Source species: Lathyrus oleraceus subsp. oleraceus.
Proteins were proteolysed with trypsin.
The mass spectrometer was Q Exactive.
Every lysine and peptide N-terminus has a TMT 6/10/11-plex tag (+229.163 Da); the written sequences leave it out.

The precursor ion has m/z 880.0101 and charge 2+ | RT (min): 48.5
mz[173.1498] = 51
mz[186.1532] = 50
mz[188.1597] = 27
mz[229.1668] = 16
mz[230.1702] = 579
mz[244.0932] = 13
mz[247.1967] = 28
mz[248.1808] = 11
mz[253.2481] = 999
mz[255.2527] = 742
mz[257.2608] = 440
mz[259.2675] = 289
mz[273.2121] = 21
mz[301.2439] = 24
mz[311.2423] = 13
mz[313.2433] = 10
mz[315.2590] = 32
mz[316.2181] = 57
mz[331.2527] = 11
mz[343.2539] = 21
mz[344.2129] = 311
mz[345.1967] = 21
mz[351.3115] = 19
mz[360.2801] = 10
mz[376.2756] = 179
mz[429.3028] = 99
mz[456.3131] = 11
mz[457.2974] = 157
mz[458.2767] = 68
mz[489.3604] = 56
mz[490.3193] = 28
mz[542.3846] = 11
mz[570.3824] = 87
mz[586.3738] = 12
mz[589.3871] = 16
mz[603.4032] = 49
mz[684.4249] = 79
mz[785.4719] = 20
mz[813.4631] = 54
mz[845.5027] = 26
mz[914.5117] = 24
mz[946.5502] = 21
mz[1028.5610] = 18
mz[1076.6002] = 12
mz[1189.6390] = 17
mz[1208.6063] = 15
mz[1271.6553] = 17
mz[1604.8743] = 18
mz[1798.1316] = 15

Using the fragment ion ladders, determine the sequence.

For precursor m/z 880.0101 and charge 2+: neutral mass 1758.006 Da.

Series: y; read from: C-terminus; start: water plus a proton (19.018):
y1 376.2756: +357.2578 = K(+229.16)
y2 489.3604: +113.0848 = L/I
y3 603.4032: +114.0428 = N
y5 845.5027: +242.0995 = a gap consistent with N + Q
y6 946.5502: +101.0475 = T
y8 1189.6390: +243.0888 = a gap consistent with D + Q, or E + N, or G + W
Gap from the last y ion to MH+: 569.37 = a gap, not read here

The b series is read from the N-terminus and starts from a proton (1.007):
b1 344.2129: +343.2056 = N with the terminal +229.16
b2 457.2974: +113.0845 = L/I
b3 570.3824: +113.0850 = L/I
b4 684.4249: +114.0425 = N
b5 813.4631: +129.0382 = E
b6 914.5117: +101.0486 = T
b7 1028.5610: +114.0493 = N

Joining the ladders at b 1028.5610 and y 603.4032: 128.06 = Q

Spectrum assigned to NLLNETNQNLK (calc. 1758.004 Da). The masses do not tell L from I, so that choice is not read from the ladders.

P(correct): 99%
Fragment matches:
230.1702 → tag ion
344.2129 → b1
376.2756 → y1
457.2974 → b2
429.3028 → a2
570.3824 → b3
684.4249 → b4
316.2181 → a1
489.3604 → y2
813.4631 → b5
603.4032 → y3
845.5027 → y5
914.5117 → b6
946.5502 → y6
785.4719 → a5
1028.5610 → b7
1189.6390 → y8
586.3738 → y3-NH3
542.3846 → a3